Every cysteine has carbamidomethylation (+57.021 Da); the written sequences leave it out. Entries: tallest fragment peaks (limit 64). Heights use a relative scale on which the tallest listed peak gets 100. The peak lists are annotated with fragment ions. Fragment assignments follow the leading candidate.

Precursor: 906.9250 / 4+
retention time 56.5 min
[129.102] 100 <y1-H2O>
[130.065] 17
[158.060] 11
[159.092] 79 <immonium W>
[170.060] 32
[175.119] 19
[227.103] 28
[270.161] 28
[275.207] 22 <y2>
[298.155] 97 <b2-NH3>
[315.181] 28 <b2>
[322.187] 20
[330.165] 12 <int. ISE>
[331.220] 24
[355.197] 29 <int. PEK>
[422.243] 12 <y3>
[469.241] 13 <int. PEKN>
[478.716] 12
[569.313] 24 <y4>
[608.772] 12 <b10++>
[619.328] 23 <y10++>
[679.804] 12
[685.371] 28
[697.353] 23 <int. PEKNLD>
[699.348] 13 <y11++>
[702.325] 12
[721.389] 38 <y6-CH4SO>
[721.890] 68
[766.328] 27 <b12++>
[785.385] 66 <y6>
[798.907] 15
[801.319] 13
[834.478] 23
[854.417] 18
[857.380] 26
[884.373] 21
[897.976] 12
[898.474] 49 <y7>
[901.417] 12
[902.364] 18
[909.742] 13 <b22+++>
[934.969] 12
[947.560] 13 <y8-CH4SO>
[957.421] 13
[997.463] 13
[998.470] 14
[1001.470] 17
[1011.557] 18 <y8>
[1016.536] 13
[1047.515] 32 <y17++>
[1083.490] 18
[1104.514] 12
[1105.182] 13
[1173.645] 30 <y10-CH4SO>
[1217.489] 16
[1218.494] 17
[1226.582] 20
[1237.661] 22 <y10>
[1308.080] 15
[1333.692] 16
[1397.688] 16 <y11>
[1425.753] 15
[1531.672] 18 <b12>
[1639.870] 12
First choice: WKGFSEEHNTWEPEKNLDCPELISEFM[+15.9949]KK, high
Mods: oxidation on M27; Calculated monoisotopic mass: 3623.6701 Da; Cleavages seen: 11 of 28; Order taken from the database: W1-K2, G3-T10, W11-E12, P13-D18, P20-E21, S24-E25

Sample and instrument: Organism: Homo sapiens. Recorded for this sample: clinical group: histologically normal; time: fetal; material: ovary; extract: basic reversed-phase peptide fractionation; method: basic reversed-phase fractionation, LTQ Orbitrap Elite; fraction: 18. Peptides were generated by digestion with trypsin. The fragments were produced by HCD.